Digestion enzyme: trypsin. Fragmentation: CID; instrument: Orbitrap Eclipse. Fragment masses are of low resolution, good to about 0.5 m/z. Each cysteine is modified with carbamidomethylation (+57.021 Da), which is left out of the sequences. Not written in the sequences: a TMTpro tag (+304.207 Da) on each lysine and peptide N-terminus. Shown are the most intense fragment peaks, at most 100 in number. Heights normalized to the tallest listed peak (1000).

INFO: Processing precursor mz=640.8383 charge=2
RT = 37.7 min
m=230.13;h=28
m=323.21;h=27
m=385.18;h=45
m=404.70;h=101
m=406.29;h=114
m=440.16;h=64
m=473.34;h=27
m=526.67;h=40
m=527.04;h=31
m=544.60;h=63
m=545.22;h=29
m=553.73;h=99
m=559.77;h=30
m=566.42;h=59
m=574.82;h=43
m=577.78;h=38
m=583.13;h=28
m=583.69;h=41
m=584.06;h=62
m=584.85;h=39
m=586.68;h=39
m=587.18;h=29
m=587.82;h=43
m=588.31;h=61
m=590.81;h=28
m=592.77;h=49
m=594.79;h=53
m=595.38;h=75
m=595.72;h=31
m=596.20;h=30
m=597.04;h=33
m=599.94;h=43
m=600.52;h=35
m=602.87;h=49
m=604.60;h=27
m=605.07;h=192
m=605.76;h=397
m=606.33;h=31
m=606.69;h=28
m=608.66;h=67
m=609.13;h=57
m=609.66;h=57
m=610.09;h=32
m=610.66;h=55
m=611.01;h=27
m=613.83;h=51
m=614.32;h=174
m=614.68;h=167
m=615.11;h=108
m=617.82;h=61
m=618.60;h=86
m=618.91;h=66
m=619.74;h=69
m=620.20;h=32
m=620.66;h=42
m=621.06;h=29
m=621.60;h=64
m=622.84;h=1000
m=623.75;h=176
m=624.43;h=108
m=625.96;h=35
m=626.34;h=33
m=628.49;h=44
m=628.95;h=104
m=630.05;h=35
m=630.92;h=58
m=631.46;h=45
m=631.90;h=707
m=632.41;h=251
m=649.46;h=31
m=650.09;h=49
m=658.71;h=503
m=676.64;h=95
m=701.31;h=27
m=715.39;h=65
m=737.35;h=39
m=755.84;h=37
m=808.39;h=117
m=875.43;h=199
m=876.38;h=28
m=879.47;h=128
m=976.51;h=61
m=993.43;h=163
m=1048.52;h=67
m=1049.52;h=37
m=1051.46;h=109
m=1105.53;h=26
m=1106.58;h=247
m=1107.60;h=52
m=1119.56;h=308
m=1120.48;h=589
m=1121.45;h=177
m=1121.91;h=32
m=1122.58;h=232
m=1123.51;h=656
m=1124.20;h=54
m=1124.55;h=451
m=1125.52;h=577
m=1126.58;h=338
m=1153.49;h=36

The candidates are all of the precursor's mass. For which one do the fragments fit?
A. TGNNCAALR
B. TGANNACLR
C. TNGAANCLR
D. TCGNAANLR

Candidate D, TCGNAANLR.

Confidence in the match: very high
Peak annotations: prec-H2O++ (631.90), b8 (1106.58), y8 (875.43), b7 (993.43), b6 (879.47), b5 (808.39), b1 (406.29), a3 (595.38), y7 (715.39), b7-NH3 (976.51), b2 (566.42), b8 iso1 (1107.60), b4 (737.35), y8 iso1 (876.38), y4 (473.34)